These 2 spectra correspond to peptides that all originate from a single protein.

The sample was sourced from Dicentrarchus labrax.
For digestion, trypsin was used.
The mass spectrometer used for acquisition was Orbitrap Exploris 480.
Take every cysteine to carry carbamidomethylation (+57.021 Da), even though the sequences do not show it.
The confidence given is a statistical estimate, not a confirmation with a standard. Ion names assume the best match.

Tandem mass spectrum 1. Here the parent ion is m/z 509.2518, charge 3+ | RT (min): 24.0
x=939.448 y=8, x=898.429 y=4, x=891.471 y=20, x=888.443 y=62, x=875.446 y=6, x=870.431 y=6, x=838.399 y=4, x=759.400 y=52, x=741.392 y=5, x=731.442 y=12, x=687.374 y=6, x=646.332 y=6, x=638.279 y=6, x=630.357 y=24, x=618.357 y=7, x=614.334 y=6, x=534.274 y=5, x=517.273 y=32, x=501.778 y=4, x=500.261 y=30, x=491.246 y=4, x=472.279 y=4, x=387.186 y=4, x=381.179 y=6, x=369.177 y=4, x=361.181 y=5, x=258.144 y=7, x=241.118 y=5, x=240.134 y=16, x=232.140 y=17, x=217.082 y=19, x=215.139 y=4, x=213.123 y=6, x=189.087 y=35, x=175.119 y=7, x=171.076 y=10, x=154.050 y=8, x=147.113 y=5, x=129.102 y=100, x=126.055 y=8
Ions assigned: 147.11 y1; 381.18 y3; 638.28 y5; 838.40 y7; 939.45 y8; 534.27 y9²⁺; 217.08 b2; 129.10 y1-H2O; 875.45 y8-CH4SO; 646.33 y11-H2O²⁺; 189.09 a2; 472.28 int. ELKT
Peptide: SEELKTSLEQSM(ox)K (confidence 0.99)

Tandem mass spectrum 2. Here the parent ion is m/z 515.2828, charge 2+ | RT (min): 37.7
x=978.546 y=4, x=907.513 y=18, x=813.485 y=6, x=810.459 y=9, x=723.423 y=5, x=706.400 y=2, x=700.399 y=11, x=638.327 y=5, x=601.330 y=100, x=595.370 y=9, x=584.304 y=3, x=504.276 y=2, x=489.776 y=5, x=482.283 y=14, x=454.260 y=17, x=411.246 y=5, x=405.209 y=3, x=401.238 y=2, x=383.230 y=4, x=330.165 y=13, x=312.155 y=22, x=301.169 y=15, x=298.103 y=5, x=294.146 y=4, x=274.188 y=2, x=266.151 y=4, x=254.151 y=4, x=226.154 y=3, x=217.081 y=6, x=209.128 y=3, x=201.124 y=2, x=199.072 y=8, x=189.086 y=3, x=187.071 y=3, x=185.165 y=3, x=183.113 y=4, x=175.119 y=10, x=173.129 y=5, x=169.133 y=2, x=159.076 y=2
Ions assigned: 175.12 y1; 405.21 y3; 504.28 y4; 601.33 y5; 301.17 y5²⁺; 700.40 y6; 813.49 y7; 217.08 b2; 330.17 b3; 584.30 y5-NH3; 199.07 b2-H2O; 312.16 b3-H2O; 189.09 a2; 173.13 int. SL-CO; 183.11 int. SL-H2O; 201.12 int. SL
Peptide: ESLVPVTER (confidence 0.99)

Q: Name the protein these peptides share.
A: Apolipoprotein A-IV (A0A8C4DD04).

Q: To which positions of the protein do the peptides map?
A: SEELKTSLEQSMK (191-203), ESLVPVTER (229-237).

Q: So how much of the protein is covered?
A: The peptides cover 22 of the 286 residues, i.e. 8%.